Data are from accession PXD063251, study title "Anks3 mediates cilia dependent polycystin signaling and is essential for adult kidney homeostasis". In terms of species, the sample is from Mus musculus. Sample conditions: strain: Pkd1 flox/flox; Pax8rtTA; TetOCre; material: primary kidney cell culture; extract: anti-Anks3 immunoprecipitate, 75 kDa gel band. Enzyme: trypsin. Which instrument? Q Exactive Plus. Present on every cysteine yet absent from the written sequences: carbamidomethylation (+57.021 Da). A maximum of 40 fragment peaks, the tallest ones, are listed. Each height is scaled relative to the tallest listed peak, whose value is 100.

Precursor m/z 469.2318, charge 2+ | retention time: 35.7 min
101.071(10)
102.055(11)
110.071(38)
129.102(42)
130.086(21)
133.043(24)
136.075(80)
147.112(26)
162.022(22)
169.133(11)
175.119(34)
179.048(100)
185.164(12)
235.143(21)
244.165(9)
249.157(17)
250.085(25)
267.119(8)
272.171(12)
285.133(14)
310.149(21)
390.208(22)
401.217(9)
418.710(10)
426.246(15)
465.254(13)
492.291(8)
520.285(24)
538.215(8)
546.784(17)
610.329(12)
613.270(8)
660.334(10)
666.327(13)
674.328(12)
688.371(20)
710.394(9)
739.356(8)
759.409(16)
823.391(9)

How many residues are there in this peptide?
9 residues long.

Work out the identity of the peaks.
immonium H = 110.071 | immonium C(cam) = 133.043 | y1+ = 179.048 | y2+ = 250.085 | b3+ = 310.149 | a5+ = 492.291 | b5+ = 520.285 | b7+ = 688.371 | b8+ = 759.409

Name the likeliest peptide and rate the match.
#1 ATHPIPAAC, probability 98%

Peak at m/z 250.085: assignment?
m/z 250.085 is identified as y2+, representing the last 2 residues (AC), charge 1+.

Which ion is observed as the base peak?
The peak at m/z 179.048 comes from y1+, that is, the last residue (C), charge 1+.